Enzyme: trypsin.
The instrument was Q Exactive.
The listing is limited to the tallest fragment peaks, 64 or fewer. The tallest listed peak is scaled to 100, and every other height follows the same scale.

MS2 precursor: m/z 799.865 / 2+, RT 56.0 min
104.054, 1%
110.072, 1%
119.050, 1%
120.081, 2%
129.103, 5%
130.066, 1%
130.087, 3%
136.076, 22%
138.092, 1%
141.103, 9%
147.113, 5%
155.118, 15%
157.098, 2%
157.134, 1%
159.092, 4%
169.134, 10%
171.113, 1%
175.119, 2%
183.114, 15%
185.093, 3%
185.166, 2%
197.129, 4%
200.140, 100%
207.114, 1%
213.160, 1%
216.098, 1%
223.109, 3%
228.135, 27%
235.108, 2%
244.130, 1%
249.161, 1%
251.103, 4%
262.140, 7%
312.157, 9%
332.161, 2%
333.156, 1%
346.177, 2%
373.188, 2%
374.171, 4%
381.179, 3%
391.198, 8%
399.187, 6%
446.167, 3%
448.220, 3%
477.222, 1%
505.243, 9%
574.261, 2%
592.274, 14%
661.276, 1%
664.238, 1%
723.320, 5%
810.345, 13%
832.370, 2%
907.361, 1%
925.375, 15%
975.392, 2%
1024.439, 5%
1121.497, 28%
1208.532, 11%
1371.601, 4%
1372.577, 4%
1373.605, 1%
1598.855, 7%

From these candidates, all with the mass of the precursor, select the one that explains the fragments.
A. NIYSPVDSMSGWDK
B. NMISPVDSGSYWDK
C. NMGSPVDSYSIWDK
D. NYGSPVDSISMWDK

(A)

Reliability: confident, 99%
Fragment matches: a2 200.140 | y10 1121.497 | b2 228.135 | imm(Y) 136.076 | y8 925.375 | y5 592.274 | y7 810.345 | y11 1208.532 | int PV-CO 169.134 | y4 505.243 | int PVD 312.157 | b3 391.198 | y2 262.140 | int SPVD 399.187 | y1-H2O 129.103 | y6 723.320 | y1 147.113 | y9 1024.439 | imm(W) 159.092 | int PV 197.129 | y12 1371.601 | int YS 251.103 | b3-NH3 374.171 | y3 448.220 | int SGWD 446.167 | y1-NH3 130.087 | int YS-CO 223.109 | int SP 185.093 | b3-H2O 373.188 | int SP-CO 157.098 | y5-H2O 574.261 | imm(M) 104.054 | y8-H2O 907.361 | y2-H2O 244.130